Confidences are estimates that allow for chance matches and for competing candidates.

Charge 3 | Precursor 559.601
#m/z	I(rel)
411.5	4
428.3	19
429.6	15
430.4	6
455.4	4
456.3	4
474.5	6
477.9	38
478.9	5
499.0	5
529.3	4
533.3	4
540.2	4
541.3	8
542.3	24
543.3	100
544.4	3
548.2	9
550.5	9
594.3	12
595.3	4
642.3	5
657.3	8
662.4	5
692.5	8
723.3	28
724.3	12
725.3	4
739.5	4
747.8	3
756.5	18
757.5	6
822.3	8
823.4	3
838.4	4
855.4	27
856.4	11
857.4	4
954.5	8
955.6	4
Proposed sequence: LGEDNINVVEGNEQF (prob. 90%)
Modifications: none
Matched intensity: 52%
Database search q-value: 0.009
Observed mass: 1675.781 Da
Specificity: one end was not made by the enzyme
Order not fixed by the main ion series: L1-N5, N7-V8, G11-E13, Q14-F15
Peak labels: 428.3: b8++, 477.9: b9++, 529.3: b5, 542.3: b10++, 594.3: y5, 595.3: y5 M+1, 642.3: b6, 692.5: b13++, 723.3: y6, 724.3: y6 M+1, 756.5: b7 or b14++, 822.3: y7, 823.4: y7 M+1, 838.4: b8-NH3, 855.4: b8, 856.4: b8 M+1, 954.5: b9, 955.6: b9 M+1

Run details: Species: Anoplocephala perfoliata. Conditions of this sample: material: whole adult worms, somatic protein; extract: soluble cytosolic protein (100,000 g supernatant). The enzyme used for digestion was trypsin. Spectra from Orbitrap Fusion. The fragment scans are low resolution (about ±0.5 m/z).